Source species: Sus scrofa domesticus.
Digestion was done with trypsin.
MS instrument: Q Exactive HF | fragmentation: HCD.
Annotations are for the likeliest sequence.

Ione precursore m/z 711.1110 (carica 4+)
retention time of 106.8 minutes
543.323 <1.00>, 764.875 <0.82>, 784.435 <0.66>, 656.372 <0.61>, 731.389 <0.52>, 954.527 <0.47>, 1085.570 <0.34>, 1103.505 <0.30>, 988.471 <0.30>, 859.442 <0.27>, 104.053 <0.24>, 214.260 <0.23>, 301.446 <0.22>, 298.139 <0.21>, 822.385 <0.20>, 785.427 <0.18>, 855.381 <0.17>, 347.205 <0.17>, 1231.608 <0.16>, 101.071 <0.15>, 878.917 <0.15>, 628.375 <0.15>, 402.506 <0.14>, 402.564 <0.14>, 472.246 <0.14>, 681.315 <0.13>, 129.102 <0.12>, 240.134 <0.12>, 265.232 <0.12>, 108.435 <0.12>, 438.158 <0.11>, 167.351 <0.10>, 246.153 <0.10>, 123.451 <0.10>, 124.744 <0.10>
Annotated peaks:
- y5, 543.323
- y14 2+, 764.875
- b7, 784.435
- b6, 656.372
- y7, 731.389
- b9, 954.527
- b10, 1085.570
- y10, 1103.505
- y9, 988.471
- y8, 859.442
- Imm-M, 104.053
- PAE internal, 298.139
- y15 2+, 822.385
- y3, 347.205
- y11, 1231.608
- Imm-Q, 101.071
- y16 2+, 878.917
- a6, 628.375
- b4, 472.246
- y2, 246.153
Peptide: SRDLAIQLGMLDPAEKDEQGMPVTAR, 0.99
Modified residues: none
Monoisotopic mass: 2840.4161 Da
Bond coverage: 15 of 25
Order taken from the database: S1-L4, A5-I6, L8-G9, P13-E15, G20-M21, P22-V23, A25-R26